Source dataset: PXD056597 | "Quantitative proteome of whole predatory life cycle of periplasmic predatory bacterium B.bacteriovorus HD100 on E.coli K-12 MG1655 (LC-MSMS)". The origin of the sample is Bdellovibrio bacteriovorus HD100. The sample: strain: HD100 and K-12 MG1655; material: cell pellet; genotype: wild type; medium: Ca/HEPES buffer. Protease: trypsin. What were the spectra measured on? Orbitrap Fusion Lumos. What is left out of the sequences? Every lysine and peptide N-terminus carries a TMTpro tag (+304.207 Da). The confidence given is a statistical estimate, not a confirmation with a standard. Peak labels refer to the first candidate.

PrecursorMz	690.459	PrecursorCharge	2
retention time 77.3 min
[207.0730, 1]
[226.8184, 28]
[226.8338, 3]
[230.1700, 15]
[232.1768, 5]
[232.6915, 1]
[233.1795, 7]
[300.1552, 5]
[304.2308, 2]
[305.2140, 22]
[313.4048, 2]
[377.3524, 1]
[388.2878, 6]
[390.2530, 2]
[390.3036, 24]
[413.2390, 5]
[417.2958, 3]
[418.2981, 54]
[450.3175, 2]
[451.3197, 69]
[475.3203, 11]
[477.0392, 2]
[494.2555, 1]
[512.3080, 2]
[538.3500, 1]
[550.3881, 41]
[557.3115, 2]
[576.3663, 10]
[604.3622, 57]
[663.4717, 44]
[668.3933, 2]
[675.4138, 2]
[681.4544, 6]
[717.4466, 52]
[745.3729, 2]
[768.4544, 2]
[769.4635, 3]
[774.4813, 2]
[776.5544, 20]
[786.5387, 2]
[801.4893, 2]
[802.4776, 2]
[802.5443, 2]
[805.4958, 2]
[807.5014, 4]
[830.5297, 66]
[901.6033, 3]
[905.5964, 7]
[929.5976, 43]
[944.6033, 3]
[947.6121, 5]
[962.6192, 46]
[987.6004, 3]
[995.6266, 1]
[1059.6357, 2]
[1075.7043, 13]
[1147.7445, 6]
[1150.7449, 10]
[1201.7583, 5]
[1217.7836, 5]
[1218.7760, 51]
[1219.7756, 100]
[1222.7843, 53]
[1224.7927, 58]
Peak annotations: 451.3197 [y1 +K]; 550.3881 [y2 +V]; 663.4717 [y3 +L]; 776.5544 [y4 +I]; 905.5964 [y5 +E]; 962.6192 [y6 +G]; 418.2981 [b1 +I]; 475.3203 [b2 +G]; 604.3622 [b3 +E]; 717.4466 [b4 +I]; 830.5297 [b5 +L]; 929.5976 [b6 +V]; 944.6033 [y6-H2O]; 390.3036 [a1]; 576.3663 [a3]; 901.6033 [a6]; 681.4544 [precursor-H2O 2+]; 300.1552 [GEI internal]; 413.2390 [GEIL internal]; 305.2140 [intact tag]
Plausible peptides:
* IGEILVK | almost certain
Mods: only the fixed ones | Formula: C52[13C]14H116N10[15N]4O16 | Theoretical neutral mass: 1378.9045 Da | Bond coverage: 6 of 6 | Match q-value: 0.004